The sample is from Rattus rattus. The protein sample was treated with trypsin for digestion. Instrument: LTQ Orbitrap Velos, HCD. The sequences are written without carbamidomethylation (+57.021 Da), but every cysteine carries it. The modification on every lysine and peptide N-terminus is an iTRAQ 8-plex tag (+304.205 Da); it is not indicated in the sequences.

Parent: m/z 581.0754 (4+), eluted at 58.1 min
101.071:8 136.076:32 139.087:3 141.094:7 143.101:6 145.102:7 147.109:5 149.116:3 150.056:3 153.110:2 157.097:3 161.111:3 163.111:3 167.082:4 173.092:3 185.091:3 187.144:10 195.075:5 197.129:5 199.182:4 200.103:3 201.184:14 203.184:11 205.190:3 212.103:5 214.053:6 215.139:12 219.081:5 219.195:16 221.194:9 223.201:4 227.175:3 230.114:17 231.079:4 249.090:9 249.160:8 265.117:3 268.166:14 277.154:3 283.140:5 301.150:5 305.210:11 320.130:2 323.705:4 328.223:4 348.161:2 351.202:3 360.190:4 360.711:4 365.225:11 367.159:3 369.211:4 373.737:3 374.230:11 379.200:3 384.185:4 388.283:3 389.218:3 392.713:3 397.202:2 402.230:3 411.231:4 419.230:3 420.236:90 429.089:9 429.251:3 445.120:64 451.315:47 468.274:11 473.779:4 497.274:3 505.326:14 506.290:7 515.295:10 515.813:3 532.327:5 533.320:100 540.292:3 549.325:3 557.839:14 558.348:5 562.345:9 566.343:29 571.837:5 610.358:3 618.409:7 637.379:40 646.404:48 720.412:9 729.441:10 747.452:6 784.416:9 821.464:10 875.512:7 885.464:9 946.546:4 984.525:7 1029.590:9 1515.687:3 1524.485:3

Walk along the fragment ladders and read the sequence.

The precursor has m/z 581.0754 and charge 4+, which gives a neutral mass of 2320.272 Da.

The y ladder begins at 19.018 (water plus a proton) and is read from the C-terminus:
y1 451.315: +432.297 = K(+304.21)
y2 566.343: +115.028 = D
y3 637.379: +71.036 = A
y4 784.416: +147.037 = M(+15.99)
y5 885.464: +101.048 = T
What is left from the last y ion to MH+: 1435.82 = an unread stretch

b-ion ladder, read starting at the N-terminus, from a single proton (1.007):
b1 420.236: +419.229 = D with the terminal +304.21
b2 533.320: +113.084 = L/I
b3 646.404: +113.084 = L/I
b4 747.452: +101.048 = T
b5 875.512: +128.060 = Q
b6 946.546: +71.034 = A

From b 946.546, y 885.464 and the neutral mass: 490.28 = an unread stretch

That gives DLLTQA{490.28}TM[Oxidation]ADK; these steps do not settle the rest. I and L are not distinguished.

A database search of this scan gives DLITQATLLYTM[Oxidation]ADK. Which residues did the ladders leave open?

490.28: TLLY, 490.279 by calculation
The whole peptide comes to 2320.281 Da, against 2320.272 measured.

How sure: 0.99
Identified fragments: y1 (451.32), y2 (566.34), y3 (637.38), y4 (784.42), y4²⁺ (392.71), y5 (885.46), b1 (420.24), b2 (533.32), b3 (646.40), b4 (747.45), b5 (875.51), b6 (946.55), y4-CH4SO (720.41), y4-CH4SO²⁺ (360.71), y5-CH4SO (821.46), y6-CH4SO (984.53), b4-H2O (729.44), b7-H2O (1029.59), a2 (505.33), a3 (618.41), int. AT (173.09), int. IT-CO (187.14), int. IT-H2O (197.13), int. LI-CO (199.18), int. QA (200.10), int. TQ-H2O (212.10), int. IT (215.14), int. M[Oxidation]A (219.08), int. LI (227.18), int. TQ (230.11), int. TM[Oxidation]-H2O (231.08), int. TM[Oxidation] (249.09), int. LY-CO (249.16), int. YT (265.12), int. LY (277.15), int. TQA-H2O (283.14), int. TQA (301.15), int. TM[Oxidation]A (320.13), int. LIT (328.22), imm Q (101.07), imm Y (136.08), intact tag (305.21)